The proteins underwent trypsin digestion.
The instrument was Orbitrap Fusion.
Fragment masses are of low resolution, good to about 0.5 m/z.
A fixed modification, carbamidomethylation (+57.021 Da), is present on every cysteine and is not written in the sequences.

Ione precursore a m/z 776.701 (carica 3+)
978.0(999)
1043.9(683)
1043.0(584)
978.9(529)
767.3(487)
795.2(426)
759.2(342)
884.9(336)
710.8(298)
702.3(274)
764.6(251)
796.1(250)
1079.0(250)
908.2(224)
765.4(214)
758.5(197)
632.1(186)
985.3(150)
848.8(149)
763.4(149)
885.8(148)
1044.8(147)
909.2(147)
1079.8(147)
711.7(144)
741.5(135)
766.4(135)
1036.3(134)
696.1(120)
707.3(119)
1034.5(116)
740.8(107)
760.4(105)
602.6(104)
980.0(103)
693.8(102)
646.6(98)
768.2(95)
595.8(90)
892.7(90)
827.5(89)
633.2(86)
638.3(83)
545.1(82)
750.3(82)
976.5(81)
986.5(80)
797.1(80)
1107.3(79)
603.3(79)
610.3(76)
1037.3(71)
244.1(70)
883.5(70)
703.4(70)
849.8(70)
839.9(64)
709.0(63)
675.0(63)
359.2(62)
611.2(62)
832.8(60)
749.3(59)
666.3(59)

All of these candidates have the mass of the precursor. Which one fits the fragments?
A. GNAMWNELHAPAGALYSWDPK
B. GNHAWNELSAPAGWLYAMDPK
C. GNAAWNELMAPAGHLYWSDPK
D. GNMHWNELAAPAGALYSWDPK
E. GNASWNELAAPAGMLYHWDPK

Result: A, GNAMWNELHAPAGALYSWDPK. Per candidate, the matched b and y ions number 26 for A, 8 for B, 12 for C, 20 for D and 11 for E.

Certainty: 0.99
Labelled peaks: 244.1 is y2; 359.2 is y3; 545.1 is y4; 632.1 is y5; 633.2 is y5 M+1; 646.6 is b12^2+; 666.3 is b13-18^2+; 675.0 is b13^2+; 696.1 is y18^3+; 710.8 is b14^2+; 758.5 is b15-18^2+; 763.4 is y14^2+; 767.3 is b15^2+; 795.2 is y6; 796.1 is y6 M+1; 839.9 is b16-18^2+; 848.8 is b16^2+; 884.9 is y16^2+; 892.7 is b17^2+; 908.2 is y7; 909.2 is y7 M+1; 976.5 is b18-18^2+; 978.0 is y17^2+; 985.3 is b18^2+; 1036.3 is y9 or b9-17; 1043.0 is b19^2+; 1043.9 is y18^2+; 1079.0 is y19^2+